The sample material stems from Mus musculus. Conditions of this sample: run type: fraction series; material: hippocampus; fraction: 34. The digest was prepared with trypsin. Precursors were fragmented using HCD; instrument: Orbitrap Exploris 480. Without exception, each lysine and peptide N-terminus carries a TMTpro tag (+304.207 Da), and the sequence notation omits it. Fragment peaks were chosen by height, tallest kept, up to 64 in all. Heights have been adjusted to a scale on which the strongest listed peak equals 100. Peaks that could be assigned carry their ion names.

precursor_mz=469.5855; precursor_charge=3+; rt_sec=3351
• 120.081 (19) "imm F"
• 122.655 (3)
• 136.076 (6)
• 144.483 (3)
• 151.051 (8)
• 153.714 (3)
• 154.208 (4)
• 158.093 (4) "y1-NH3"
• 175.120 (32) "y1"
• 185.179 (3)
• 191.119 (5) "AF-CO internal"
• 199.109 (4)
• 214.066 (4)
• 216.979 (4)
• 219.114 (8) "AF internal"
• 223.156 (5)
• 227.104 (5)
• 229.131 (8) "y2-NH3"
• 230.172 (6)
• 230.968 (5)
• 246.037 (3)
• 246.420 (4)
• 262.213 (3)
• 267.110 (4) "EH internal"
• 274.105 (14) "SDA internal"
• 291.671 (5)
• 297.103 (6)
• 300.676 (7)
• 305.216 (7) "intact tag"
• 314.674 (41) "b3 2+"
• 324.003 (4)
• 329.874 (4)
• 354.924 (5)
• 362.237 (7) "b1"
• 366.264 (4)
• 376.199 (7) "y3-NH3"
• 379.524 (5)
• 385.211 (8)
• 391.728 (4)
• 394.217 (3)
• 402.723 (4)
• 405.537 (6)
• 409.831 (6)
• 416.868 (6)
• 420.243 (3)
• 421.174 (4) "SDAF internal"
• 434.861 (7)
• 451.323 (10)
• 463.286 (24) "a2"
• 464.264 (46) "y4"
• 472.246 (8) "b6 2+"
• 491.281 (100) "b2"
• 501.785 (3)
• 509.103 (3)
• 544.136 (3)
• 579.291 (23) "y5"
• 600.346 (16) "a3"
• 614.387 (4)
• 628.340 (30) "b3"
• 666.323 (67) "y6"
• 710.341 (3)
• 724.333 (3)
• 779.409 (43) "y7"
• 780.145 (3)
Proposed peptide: GEHLSDAFAR (prob. 99%)
Molecular formula: C55[13C]7H96N16[15N]2O19 | Monoisotopic mass: 1405.7275 Da | Bond coverage: 7 of 9 | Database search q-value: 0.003 | From protein: Glutathione S-transferase theta-1 (Gstt1, Q64471) | Precursor neutral mass: 1405.735 Da | Order not shown by the fragments: A7-A9